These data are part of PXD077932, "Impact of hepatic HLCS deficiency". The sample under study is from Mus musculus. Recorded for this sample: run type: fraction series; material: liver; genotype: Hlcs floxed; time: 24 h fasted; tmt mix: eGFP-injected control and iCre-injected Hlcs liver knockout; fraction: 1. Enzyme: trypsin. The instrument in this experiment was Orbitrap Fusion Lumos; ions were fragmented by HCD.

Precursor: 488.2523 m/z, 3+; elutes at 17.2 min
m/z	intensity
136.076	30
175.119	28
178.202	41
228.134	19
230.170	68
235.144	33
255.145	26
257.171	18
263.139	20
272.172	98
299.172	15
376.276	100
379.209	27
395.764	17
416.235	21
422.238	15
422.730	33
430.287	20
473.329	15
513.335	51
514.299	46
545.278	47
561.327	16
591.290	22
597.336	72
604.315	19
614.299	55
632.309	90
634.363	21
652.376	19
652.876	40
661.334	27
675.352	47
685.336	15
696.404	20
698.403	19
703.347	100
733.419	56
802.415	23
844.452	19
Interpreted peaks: y1+ at 175.119, y2+ at 272.172, y4+ at 514.299, y5+ at 661.334, b2+ at 416.235, b3+ at 545.278, b4+ at 632.309, b5+ at 703.347, b6+ at 802.415, y2-NH3+ at 255.145, y5-CH4SO+ at 597.336, y6-CH4SO+ at 696.404, b4-H2O+ at 614.299, b5-H2O+ at 685.336, a4+ at 604.315, a5+ at 675.352, cleaved tag at 230.170
First choice: (tmt)-GEESAVM(ox)LEPR 0.99
Modifications: a TMT 6/10/11-plex tag on the N-terminus and oxidation on M7
Elemental formula: C58[13C]4H104N15[15N]O22S
Calculated monoisotopic mass: 1461.7336 Da
Explained intensity: 55%
Bond coverage: 8 of 10
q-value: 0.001
Order not fixed by the main ion series: G1-E2, L8-E9